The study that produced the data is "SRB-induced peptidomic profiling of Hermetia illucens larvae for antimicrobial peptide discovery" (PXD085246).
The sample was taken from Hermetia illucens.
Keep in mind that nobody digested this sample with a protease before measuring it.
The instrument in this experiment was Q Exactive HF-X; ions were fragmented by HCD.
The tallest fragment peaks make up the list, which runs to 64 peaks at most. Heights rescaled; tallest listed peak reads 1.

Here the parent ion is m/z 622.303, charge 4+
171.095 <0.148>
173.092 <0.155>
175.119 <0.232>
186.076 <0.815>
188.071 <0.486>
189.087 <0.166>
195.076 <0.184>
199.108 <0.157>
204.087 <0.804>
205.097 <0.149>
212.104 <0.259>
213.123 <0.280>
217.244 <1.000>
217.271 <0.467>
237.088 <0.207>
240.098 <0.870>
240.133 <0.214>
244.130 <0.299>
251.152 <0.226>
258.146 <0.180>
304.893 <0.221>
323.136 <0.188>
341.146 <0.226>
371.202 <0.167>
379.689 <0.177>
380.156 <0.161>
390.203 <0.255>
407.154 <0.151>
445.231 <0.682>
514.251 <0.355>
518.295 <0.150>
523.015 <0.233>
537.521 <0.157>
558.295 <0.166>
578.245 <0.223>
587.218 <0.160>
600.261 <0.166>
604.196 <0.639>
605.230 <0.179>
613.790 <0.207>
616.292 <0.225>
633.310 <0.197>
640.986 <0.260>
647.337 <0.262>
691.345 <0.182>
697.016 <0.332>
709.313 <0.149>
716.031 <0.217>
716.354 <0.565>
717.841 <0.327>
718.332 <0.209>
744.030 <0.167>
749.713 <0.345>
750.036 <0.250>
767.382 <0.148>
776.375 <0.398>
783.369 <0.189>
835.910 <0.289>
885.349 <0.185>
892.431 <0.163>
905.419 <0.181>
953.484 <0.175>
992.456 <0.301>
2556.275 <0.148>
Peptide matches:
- [Gln->pyro-Glu]-QQTGPAHLHVKENASEEEKNEK (99%)
PTMs: cyclisation to pyroglutamate on the N-terminus
Calculated mass: 2485.1833 Da
Bond coverage: 14 of 21
Protein: SHSP domain-containing protein (HERILL_LOCUS5750, A0A7R8YUG9)
Precursor neutral mass: 2485.183 Da
Fragment matches:
171.095 <0.148> (n/a)
173.092 <0.155> (n/a)
175.119 <0.232> (n/a)
186.076 <0.815> (n/a)
188.071 <0.486> (n/a)
189.087 <0.166> (n/a)
195.076 <0.184> (n/a)
199.108 <0.157> (n/a)
204.087 <0.804> (n/a)
205.097 <0.149> (n/a)
212.104 <0.259> (a_2)
213.123 <0.280> (n/a)
217.244 <1.000> (n/a)
217.271 <0.467> (n/a)
237.088 <0.207> (n/a)
240.098 <0.870> (b_2)
240.133 <0.214> (n/a)
244.130 <0.299> (n/a)
251.152 <0.226> (n/a)
258.146 <0.180> (y_2-H2O)
304.893 <0.221> (n/a)
323.136 <0.188> (b_3-H2O)
341.146 <0.226> (b_3)
371.202 <0.167> (n/a)
379.689 <0.177> (y_6-H2O++)
380.156 <0.161> (b_4-H2O)
390.203 <0.255> (y_3)
407.154 <0.151> (n/a)
445.231 <0.682> (n/a)
514.251 <0.355> (n/a)
518.295 <0.150> (y_4)
523.015 <0.233> (n/a)
537.521 <0.157> (n/a)
558.295 <0.166> (n/a)
578.245 <0.223> (n/a)
587.218 <0.160> (n/a)
600.261 <0.166> (n/a)
604.196 <0.639> (n/a)
605.230 <0.179> (n/a)
613.790 <0.207> (n/a)
616.292 <0.225> (n/a)
633.310 <0.197> (n/a)
640.986 <0.260> (y_16+++)
647.337 <0.262> (y_5)
691.345 <0.182> (n/a)
697.016 <0.332> (y_18+++)
709.313 <0.149> (y_12-NH3++)
716.031 <0.217> (y_19+++)
716.354 <0.565> (n/a)
717.841 <0.327> (y_12++)
718.332 <0.209> (n/a)
744.030 <0.167> (n/a)
749.713 <0.345> (y_20+++)
750.036 <0.250> (n/a)
767.382 <0.148> (y_13++)
776.375 <0.398> (y_6)
783.369 <0.189> (n/a)
835.910 <0.289> (y_14++)
885.349 <0.185> (n/a)
892.431 <0.163> (y_15++)
905.419 <0.181> (y_7)
953.484 <0.175> (n/a)
992.456 <0.301> (y_8)
2556.275 <0.148> (n/a)